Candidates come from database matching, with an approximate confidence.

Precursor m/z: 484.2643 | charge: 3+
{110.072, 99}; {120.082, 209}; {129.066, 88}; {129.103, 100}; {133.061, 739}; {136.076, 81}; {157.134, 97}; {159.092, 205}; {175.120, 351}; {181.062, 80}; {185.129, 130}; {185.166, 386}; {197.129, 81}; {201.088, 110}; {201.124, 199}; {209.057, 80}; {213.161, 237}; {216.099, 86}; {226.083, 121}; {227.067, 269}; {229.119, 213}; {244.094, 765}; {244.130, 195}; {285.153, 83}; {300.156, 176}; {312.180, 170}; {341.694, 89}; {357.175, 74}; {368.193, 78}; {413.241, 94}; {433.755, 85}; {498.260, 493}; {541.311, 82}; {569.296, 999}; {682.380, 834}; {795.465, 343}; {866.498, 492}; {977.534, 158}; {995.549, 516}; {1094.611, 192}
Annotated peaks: 175.120: y1; 312.180: y2; 498.260: y3; 569.296: y4; 285.153: y4++; 682.380: y5; 341.694: y5++; 795.465: y6; 866.498: y7; 433.755: y7++; 995.549: y8; 1094.611: y9; 244.094: b2; 357.175: b3; 977.534: y8-H2O; 226.083: b2-H2O; 227.067: b2-NH3; 216.099: a2; 157.134: internal AL-CO; 185.129: internal AL; 185.166: internal IV-CO; 201.088: internal EA; 201.124: internal VE-CO; 213.161: internal IV; 229.119: internal VE; 300.156: internal VEA; 413.241: internal IVEA; 110.072: imm(H); 159.092: imm(W)
ID: DQIVEALLAWHR, probability 0.99
Modifications: none | Chemical formula: C66H103N19O18 | Matched intensity: 82% | Bonds covered: 10 of 11 | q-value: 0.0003 | Precursor neutral mass: 1449.771 Da | Order not fixed by the main ion series: D1-Q2

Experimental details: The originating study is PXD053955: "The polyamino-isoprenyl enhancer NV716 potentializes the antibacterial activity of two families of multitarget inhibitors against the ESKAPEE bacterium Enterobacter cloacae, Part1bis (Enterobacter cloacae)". The origin of the sample is Enterobacter cloacae. Recorded for this sample: strain: ATCC 23355; material: cell lysate; extract: streptavidin enrichment of click-labelled proteins. Cleavage enzyme: trypsin. Measured on Q Exactive Plus. Fragment m/z values are singly charged equivalents where a charge could be assigned, and as recorded otherwise.